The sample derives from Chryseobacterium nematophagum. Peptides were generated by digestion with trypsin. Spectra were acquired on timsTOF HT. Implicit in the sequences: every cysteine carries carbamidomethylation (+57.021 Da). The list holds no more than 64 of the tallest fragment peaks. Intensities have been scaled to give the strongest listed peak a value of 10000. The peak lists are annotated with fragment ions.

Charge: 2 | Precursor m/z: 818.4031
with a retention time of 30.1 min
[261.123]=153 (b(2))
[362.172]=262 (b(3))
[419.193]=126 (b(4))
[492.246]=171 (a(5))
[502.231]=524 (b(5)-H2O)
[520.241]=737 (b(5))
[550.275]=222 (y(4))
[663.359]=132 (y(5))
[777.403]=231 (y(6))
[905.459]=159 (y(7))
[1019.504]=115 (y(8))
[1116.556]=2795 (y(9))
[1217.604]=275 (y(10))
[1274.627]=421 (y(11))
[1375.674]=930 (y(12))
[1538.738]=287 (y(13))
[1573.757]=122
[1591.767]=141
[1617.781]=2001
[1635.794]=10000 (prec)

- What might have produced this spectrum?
  - PYTGTPNQNLNNFR | firm